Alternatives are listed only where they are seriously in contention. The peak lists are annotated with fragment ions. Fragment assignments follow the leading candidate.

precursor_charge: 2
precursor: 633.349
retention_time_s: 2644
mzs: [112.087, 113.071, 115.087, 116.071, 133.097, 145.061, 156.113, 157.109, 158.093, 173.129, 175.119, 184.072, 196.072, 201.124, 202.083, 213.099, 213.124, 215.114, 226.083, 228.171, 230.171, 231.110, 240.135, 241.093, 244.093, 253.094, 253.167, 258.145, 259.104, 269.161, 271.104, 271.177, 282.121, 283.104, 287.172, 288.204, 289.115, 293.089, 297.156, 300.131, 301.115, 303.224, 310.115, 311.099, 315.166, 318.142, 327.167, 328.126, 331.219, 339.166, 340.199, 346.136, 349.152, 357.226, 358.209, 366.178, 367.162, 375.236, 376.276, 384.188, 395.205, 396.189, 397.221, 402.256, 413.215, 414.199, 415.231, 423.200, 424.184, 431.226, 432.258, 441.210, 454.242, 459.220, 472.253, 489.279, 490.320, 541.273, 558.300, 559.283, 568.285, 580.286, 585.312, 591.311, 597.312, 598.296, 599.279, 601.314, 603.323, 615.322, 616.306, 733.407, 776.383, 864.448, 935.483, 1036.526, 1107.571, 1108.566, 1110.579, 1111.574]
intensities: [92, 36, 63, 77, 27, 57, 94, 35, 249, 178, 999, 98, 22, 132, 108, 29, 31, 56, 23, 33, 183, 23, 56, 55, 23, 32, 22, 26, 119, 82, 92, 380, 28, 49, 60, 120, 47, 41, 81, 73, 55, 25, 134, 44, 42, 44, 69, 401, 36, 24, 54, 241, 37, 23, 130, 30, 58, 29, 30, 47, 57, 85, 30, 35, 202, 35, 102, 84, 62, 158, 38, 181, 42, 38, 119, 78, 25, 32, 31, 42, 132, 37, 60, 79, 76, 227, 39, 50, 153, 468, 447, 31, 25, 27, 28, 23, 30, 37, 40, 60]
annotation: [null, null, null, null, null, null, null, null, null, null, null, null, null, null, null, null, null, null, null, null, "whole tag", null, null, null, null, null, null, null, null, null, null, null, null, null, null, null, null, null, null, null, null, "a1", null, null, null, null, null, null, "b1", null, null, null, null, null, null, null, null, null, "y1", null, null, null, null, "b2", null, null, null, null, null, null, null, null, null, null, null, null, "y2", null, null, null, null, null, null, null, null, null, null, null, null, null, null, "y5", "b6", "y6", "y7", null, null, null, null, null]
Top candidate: [TMT6plex]-TAMGGENK[TMT6plex]
Probability: 0.90
Alternative assignments: n/a
PTMs: a TMT 6/10/11-plex tag on the N-terminus and a TMT 6/10/11-plex tag on K8
Formula: C47[13C]8H94N12[15N]2O17S
Monoisotopic mass: 1264.6851 Da
Intensity explained: 5%
Protein match: Blanks (blanks, Q9VRL8)
Residues: 46-53
Residues the ladder does not order: G4-E6

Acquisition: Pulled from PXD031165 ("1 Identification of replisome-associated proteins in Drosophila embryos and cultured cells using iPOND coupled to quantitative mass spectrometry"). Source organism: Drosophila melanogaster. Experimental condition: extract: iPOND streptavidin pull-down of EdU-labelled nascent chromatin; multiplexed conditions: EdU pulse and thymidine chase replicates. Enzymatic digestion was performed using trypsin. Fragmentation = HCD.